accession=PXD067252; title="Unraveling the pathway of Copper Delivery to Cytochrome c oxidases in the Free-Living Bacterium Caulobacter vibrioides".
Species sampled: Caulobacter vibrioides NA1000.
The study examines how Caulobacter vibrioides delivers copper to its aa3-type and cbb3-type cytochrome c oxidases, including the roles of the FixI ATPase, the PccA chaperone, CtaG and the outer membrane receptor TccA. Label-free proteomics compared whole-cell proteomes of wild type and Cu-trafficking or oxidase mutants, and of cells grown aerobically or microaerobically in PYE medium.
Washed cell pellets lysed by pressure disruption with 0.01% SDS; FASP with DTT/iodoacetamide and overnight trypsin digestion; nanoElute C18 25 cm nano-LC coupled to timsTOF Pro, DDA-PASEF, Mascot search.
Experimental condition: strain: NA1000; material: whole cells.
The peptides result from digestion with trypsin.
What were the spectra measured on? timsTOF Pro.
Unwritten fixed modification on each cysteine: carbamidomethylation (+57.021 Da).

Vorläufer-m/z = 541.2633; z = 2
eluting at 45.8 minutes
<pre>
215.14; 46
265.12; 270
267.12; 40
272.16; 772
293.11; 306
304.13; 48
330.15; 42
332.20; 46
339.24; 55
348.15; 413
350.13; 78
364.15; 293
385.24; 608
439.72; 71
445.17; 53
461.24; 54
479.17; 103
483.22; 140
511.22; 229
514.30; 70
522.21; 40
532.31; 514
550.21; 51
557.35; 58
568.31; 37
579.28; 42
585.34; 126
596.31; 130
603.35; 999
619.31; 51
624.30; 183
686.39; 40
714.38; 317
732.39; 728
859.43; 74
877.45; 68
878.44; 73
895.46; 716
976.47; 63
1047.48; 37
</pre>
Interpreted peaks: y(2) +T[Dehydrated]L 215.14 | y(3) +G 272.16 | y(4) +L 385.24 | y(5) +F 532.31 | y(6) +A 603.35 | y(7) +E 732.39 | y(8) +Y 895.46 | b(3) +DAY 350.13 | b(4) +E 479.17 | b(5) +A 550.21 | y(5)-18 514.30 | y(6)-18 585.34 | y(7)-18 714.38 | y(8)-18 877.45 | internal YE-28 265.12 | internal YE 293.11 | internal EAF-18 330.15 | internal AFL 332.20 | internal EAF 348.15 | internal AYE 364.15 | internal YEAF 511.22
Candidate: DAYEAFLGT[Dehydrated]L (confidence 85%)
Modified residues: dehydration on T9
Molecular formula: C51H72N10O16
Precursor mass error: -0.7 ppm
Cleavages seen: 7 of 9
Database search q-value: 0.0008
Protein match: Glycine cleavage system H protein (gcvH, B8H4V5)
Residues the ladder does not order: D1-A2, T9-L10